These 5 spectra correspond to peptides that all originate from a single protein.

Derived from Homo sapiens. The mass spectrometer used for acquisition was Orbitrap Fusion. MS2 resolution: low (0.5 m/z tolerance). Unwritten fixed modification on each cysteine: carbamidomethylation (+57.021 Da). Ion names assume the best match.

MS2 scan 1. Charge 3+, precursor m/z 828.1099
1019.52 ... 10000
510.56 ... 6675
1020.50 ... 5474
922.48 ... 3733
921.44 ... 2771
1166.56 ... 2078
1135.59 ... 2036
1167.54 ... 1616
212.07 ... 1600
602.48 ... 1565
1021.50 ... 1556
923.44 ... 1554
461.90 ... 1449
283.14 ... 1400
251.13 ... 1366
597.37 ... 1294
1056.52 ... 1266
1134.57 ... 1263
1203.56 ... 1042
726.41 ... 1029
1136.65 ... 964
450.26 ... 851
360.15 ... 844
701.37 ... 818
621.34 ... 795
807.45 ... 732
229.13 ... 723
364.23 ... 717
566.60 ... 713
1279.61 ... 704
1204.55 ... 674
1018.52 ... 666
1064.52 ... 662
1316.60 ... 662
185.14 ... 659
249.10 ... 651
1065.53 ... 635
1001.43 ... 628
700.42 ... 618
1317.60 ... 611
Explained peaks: {"185.14": "y1", "450.26": "y4", "597.37": "y5", "726.41": "y6", "922.48": "y8", "461.90": "y8++", "1019.52": "y9", "510.56": "y9++", "1166.56": "y10", "1279.61": "y11", "251.13": "b2", "364.23": "b3", "621.34": "b6", "921.44": "b9", "1018.52": "b10", "566.60": "b11++", "1203.56": "b12", "602.48": "b12++", "1316.60": "b13", "1056.52": "b20-H2O++", "923.44": "y8 isotope", "1020.50": "y9 isotope", "1167.54": "y10 isotope", "1204.55": "b12 isotope", "1317.60": "b13 isotope"}
Candidates, best first:
* LHLSGIDANPNALFPPVEFPAPR(+10) - 99%

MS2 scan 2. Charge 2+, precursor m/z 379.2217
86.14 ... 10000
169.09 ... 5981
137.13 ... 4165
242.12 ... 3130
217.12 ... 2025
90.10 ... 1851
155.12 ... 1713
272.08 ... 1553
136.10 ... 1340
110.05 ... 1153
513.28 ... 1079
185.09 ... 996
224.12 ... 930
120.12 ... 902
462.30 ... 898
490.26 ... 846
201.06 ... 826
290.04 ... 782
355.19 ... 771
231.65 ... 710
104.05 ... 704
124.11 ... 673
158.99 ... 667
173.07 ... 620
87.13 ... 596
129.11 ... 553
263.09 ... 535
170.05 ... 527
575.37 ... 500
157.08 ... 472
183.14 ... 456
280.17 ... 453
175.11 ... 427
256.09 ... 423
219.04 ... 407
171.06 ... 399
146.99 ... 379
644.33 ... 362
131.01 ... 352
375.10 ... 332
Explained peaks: {"155.12": "y1", "242.12": "y2", "355.19": "y3", "513.28": "y5", "644.33": "y6", "137.13": "y1-H2O", "224.12": "y2-H2O", "217.12": "a2", "575.37": "a6", "104.05": "imm. M"}
Candidates, best first:
* LMSAISK(+8) - 99%

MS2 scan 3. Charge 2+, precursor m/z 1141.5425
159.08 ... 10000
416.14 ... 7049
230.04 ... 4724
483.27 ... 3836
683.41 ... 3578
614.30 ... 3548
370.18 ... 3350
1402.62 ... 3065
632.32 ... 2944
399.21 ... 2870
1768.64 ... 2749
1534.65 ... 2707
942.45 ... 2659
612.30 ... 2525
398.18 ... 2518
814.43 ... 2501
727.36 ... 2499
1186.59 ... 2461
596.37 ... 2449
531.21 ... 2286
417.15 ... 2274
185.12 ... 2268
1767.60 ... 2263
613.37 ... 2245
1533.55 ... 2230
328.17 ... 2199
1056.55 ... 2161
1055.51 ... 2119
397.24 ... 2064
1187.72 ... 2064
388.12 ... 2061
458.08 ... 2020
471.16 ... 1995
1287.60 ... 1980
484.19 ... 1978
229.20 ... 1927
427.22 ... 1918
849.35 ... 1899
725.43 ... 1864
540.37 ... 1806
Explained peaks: {"370.18": "y4", "483.27": "y5", "596.37": "y6", "683.41": "y7", "814.43": "y8", "942.45": "y9", "1055.51": "y10", "1186.59": "y11", "1287.60": "y12", "1402.62": "y13", "230.04": "b2", "416.14": "b3", "398.18": "b3-H2O", "399.21": "b3-NH3", "388.12": "a3", "159.08": "imm. W", "417.15": "b3 isotope", "1187.72": "y11 isotope"}
Candidates, best first:
* DNWVSFMDTMLQMSILGSAK(+8) - 99%

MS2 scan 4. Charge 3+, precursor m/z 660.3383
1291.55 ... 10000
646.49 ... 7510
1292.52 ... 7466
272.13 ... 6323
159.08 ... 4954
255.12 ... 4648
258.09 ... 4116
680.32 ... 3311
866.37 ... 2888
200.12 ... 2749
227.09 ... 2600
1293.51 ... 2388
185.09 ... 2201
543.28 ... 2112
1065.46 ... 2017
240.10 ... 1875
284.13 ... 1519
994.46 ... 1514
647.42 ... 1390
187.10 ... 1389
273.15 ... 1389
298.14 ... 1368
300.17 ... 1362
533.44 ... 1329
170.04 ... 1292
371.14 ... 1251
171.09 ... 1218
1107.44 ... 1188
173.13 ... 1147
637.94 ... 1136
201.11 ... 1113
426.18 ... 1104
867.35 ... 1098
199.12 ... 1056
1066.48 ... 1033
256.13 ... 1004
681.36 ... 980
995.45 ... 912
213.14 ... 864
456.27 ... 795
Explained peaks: {"185.09": "y1", "256.13": "y2", "456.27": "y4", "543.28": "y5", "680.32": "y6", "866.37": "y7", "994.46": "y8", "1065.46": "y9", "533.44": "y9++", "1291.55": "y11", "646.49": "y11++", "300.17": "b2", "272.13": "a2", "159.08": "imm. W", "681.36": "y6 isotope", "867.35": "y7 isotope", "995.45": "y8 isotope", "1066.48": "y9 isotope", "1292.52": "y11 isotope"}
Candidates, best first:
* WLSTSIPEAQWHSSLAR(+10) - 99%

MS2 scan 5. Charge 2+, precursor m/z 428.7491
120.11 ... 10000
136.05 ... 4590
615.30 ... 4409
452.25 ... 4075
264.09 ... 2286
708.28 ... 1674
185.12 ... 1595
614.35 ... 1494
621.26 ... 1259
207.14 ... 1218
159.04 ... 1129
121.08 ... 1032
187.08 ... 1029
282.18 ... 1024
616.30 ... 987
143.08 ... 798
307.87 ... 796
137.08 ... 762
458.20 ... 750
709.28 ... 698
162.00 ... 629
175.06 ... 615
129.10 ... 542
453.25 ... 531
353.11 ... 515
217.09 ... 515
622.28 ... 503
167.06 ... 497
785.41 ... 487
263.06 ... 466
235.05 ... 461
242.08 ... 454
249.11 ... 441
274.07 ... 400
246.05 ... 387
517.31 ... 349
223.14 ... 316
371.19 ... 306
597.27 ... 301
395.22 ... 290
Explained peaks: {"185.12": "y1", "282.18": "y2", "395.22": "y3", "452.25": "y4", "615.30": "y5", "785.41": "y7", "129.10": "b2", "242.08": "b3", "167.06": "y1-H2O", "264.09": "y2-H2O", "136.05": "imm. Y", "453.25": "y4 isotope", "616.30": "y5 isotope"}
Candidates, best first:
* AGLYGLPR(+10) - 99%

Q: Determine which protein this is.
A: Fatty acid synthase (FASN, P49327).